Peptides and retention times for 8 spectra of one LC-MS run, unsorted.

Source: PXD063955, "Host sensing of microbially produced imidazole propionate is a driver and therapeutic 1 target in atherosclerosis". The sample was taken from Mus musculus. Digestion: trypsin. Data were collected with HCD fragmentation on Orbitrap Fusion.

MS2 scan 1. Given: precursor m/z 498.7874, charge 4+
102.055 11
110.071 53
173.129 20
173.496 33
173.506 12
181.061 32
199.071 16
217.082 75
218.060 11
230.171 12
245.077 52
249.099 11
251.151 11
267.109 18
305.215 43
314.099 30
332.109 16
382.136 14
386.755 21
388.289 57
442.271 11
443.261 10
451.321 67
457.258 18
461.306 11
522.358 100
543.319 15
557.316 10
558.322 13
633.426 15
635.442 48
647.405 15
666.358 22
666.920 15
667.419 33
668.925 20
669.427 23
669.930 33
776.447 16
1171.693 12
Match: DESLK[TMTpro]VDEHLAK[TMTpro], 99%
Assignments:
102.055,Imm-E
110.071,Imm-H
217.082,a2
245.077,b2
249.099,int. EH-H2O
251.151,int. HL
267.109,int. EH
305.215,cleaved tag
314.099,b3-H2O
332.109,b3
382.136,int. DEH
386.755,y4++
442.271,y5-H2O++
451.321,y1
522.358,y2
558.322,y7++
633.426,int. SLK[TMTpro]
635.442,y3
647.405,int. K[TMTpro]VD
776.447,int. K[TMTpro]VDE
tR = 69.2 min

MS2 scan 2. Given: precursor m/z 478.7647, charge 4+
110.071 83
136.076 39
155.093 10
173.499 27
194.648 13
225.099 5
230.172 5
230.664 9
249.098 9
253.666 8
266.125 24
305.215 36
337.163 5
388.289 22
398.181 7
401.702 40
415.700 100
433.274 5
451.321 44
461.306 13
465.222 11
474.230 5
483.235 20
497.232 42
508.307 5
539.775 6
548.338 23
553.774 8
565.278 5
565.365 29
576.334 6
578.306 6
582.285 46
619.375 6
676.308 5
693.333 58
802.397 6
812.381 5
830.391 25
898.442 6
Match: HQAQIDHYLGLANK[TMTpro], 99%
Assignments:
110.071,Imm-H
136.076,Imm-Y
249.098,b2-NH3
266.125,b2
305.215,cleaved tag
337.163,b3
415.700,b7++
451.321,y1
465.222,b4
497.232,b8++
548.338,y2-NH3
553.774,b9++
565.365,y2
578.306,b5
582.285,b10++
619.375,y3-NH3
676.308,b6-NH3
693.333,b6
802.397,a7
812.381,b7-H2O
830.391,b7
tR = 69.8 min

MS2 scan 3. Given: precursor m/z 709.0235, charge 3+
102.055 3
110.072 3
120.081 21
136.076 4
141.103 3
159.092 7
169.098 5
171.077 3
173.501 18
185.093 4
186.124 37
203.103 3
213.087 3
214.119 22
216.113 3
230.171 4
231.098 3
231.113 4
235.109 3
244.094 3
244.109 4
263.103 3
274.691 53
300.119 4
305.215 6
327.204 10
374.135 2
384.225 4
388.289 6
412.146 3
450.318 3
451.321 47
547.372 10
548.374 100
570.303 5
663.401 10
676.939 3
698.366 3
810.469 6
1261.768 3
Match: NVLGWQDANSTEFDPK[TMTpro], 99%
Assignments:
102.055,Imm-E
120.081,Imm-F
159.092,Imm-W
185.093,int. DP-CO
186.124,a2
203.103,int. TE-CO
213.087,int. DP
214.119,b2
216.113,int. GW-CO
231.098,int. TE
235.109,int. FD-CO
244.094,int. QD
244.109,int. GW
263.103,int. FD
274.691,y2++
305.215,cleaved tag
327.204,b3
384.225,b4
451.321,y1
548.374,y2
570.303,b5
663.401,y3
698.366,b6
810.469,y4
tR = 168.5 min

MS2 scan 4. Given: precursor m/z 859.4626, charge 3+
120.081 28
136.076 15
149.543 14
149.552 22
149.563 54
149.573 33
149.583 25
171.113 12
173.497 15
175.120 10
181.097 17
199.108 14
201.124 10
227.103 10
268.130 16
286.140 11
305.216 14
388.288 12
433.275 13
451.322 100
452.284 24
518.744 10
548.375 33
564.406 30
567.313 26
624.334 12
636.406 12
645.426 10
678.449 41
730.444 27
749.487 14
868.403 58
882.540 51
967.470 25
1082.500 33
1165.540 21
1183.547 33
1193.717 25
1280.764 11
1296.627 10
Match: [TMTpro]-FN[Deamidated]GEDVDTISPTLGFNIK[TMTpro], 99%
Assignments:
120.081,Imm-F
171.113,int. LG
181.097,int. PT-H2O
199.108,int. PT
201.124,int. IS
268.130,int. SPT-H2O
286.140,int. SPT
305.216,cleaved tag
451.322,y1
452.284,b1
564.406,y2
567.313,b2
624.334,b3
678.449,y3
868.403,b5
882.540,y5
967.470,b6
1082.500,b7
1165.540,b8-H2O
1183.547,b8
1193.717,y8
1280.764,y9
1296.627,b9
tR = 295.0 min

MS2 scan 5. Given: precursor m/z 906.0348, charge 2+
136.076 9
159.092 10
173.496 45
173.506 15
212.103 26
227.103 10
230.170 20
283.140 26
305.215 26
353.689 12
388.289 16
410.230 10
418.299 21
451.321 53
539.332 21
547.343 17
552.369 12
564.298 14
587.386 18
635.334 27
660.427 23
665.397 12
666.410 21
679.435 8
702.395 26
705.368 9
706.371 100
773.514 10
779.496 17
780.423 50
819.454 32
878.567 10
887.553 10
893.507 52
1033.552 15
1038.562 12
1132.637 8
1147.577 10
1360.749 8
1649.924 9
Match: [TMTpro]-IQ[Deamidated]LINNMLDK[TMTpro], 99%
Assignments:
305.215,cleaved tag
418.299,b1
451.321,y1
547.343,b2
660.427,b3
679.435,y3
773.514,b4
887.553,b5
1038.562,y6
1132.637,b7
1360.749,b9
tR = 264.2 min

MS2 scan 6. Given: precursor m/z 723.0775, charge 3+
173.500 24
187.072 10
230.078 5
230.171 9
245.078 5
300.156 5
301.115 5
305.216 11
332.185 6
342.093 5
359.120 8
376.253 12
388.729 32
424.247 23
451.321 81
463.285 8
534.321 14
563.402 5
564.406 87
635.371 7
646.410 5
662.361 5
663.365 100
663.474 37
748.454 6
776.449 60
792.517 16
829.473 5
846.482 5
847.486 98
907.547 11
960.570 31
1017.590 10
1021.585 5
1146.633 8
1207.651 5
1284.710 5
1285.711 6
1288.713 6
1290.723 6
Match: [TMTpro]-ASAELALGENN[Deamidated]EVLK[TMTpro], 95% or [TMTpro]-ASAELALGEN[Deamidated]NEVLK[TMTpro], 5%
Assignments for the leading candidate:
187.072,int. GE
230.078,int. NN[Deamidated]
245.078,int. N[Deamidated]E
300.156,int. LGE
301.115,int. GEN
305.216,cleaved tag
359.120,int. ENN[Deamidated]
376.253,b1
451.321,y1
463.285,b2
534.321,b3
564.406,y2
635.371,a4
663.365,b4
663.474,y3
748.454,a5
776.449,b5
792.517,y4
829.473,b6-H2O
847.486,b6
907.547,y5
960.570,b7
1017.590,b8
1021.585,y6
1146.633,b9
1207.651,y8
tR = 173.3 min

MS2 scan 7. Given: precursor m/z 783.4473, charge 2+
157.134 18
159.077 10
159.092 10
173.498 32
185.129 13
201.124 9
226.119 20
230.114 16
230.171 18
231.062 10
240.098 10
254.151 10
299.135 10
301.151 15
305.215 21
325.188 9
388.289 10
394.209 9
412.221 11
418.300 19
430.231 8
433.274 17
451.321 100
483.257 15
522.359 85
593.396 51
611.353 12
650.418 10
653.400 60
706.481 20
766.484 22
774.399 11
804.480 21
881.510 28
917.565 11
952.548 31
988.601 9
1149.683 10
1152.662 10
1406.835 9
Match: AITGASLADIMAK[TMTpro], 99%
Assignments:
157.134,a2
159.077,int. TG
185.129,b2
201.124,int. SL
230.114,int. TGA
305.215,cleaved tag
325.188,b4-H2O
451.321,y1
483.257,b6-H2O
522.359,y2
653.400,y3
766.484,y4
881.510,y5
952.548,y6
1152.662,y8
tR = 180.6 min

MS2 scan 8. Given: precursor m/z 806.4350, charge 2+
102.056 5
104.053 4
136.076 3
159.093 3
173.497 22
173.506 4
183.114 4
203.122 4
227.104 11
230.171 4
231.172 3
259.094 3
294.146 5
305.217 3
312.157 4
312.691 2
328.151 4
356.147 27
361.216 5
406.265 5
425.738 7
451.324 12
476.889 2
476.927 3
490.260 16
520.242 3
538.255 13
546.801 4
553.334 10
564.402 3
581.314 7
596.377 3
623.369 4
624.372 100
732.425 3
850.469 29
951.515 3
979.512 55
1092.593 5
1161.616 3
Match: [TMTpro]-TFAPEEISAMVL, 99%
Assignments:
102.056,Imm-E
104.053,Imm-M
227.104,int. PE
231.172,y2
259.094,int. EE
305.217,cleaved tag
356.147,int. PEE
406.265,b1
553.334,b2
596.377,a3
624.372,b3
850.469,b5
951.515,a6
979.512,b6
1092.593,b7
1161.616,b8-H2O
tR = 320.4 min